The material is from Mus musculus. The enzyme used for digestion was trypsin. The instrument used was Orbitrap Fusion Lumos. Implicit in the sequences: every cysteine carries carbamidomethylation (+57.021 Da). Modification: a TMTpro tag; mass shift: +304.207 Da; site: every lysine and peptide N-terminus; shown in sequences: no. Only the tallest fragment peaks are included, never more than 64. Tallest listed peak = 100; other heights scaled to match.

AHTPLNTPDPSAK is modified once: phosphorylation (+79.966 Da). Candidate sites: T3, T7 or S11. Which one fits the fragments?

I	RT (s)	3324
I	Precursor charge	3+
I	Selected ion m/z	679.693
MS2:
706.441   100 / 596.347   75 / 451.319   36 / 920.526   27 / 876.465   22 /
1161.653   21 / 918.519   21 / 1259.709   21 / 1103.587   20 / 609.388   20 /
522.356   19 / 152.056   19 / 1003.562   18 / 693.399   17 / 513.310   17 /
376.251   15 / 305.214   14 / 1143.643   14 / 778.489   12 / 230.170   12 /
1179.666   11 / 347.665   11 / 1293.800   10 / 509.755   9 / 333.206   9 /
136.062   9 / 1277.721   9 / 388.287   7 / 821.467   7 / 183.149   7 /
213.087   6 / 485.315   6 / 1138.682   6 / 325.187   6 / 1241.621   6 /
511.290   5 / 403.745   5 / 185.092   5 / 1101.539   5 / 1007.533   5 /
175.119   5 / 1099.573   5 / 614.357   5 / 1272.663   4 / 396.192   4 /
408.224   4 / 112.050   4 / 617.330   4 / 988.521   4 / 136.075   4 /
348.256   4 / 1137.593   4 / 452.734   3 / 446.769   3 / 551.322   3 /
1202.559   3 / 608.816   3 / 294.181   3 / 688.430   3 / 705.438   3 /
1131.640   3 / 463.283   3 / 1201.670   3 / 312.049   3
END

Modified at T3: AHT(+79.97)PLNTPDPSAK. The ion evidence from b3++ at 347.665, b4++ at 396.192 and b6++ at 509.755 matches a modified T3 and not a modification on T7. Agreement with y3+ at 609.388, y4+ at 706.441 and y6+ at 918.519 is found for T3 but not for S11.

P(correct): 99%
Fragment annotation:
706.441  y4+
596.347  b3-H3PO4+
451.319  y1+
920.526  b6-H3PO4+
918.519  y6+
609.388  y3+
522.356  y2+
693.399  b4-H3PO4+
513.310  b2+
376.251  b1+
305.214  tag ion
347.665  b3++
509.755  b6++
821.467  y5+
213.087  internal PD
485.315  a2+
325.187  internal PLN
511.290  b7-H3PO4++
403.745  b5-H3PO4++
185.092  internal PS
1101.539  b7-H2O+
396.192  b4++
617.330  b9-H3PO4++
348.256  a1+
452.734  b5++
688.430  y4-H2O+